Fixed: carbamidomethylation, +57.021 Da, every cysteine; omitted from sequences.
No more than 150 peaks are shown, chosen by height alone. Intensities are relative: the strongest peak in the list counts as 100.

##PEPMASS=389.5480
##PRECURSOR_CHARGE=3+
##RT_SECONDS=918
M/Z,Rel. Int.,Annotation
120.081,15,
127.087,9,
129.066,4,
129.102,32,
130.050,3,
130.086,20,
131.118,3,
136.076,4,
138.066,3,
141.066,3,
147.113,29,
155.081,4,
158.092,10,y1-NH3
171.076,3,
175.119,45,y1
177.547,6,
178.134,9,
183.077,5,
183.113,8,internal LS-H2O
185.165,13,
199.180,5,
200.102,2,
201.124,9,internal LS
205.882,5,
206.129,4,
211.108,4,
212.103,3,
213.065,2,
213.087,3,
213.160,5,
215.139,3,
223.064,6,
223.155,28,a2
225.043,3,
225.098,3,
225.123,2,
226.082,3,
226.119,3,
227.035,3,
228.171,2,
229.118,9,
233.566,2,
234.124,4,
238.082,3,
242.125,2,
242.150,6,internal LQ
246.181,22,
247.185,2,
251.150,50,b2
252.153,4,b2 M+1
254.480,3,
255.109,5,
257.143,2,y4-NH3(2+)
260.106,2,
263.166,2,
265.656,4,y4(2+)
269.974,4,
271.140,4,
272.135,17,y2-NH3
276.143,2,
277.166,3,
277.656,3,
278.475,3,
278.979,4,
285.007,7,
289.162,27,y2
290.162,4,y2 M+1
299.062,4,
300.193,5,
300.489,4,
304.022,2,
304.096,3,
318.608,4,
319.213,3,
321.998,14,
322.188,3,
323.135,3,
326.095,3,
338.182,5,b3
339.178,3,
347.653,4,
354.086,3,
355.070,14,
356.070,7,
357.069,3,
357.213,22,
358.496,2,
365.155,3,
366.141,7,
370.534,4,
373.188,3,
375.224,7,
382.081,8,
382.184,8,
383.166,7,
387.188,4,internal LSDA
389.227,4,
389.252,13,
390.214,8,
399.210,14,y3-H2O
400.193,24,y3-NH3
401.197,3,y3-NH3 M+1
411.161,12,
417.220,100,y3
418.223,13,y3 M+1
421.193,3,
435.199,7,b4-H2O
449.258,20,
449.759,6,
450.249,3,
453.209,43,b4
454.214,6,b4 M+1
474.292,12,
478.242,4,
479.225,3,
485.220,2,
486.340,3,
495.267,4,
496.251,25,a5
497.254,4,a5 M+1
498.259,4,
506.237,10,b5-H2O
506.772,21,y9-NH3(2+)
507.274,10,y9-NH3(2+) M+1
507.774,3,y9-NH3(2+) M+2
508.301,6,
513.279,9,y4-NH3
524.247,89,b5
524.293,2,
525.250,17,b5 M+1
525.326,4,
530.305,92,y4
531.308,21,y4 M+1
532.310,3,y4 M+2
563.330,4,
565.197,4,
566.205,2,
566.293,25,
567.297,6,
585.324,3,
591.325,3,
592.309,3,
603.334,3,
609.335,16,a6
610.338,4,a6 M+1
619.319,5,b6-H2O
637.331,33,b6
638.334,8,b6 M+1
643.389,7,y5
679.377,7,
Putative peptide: HLSDALLQNR (confidence 99%)
Modifications: none
Formula: C49H83N17O16
Monoisotopic mass: 1165.6204 Da
Share of listed intensity explained: 56%
Backbone bonds with an ion: 8 of 9
Protein: NACHT, LRR and PYD domains-containing protein 13 (NLRP13, Q86W25)
Location: 886-895
Organism: Homo sapiens

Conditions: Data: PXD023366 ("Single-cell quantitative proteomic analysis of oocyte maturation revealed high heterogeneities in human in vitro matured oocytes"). The sample derives from Homo sapiens. Peptides were produced with trypsin as the protease. The fragmentation method was HCD, and the measurements were made on Q Exactive HF.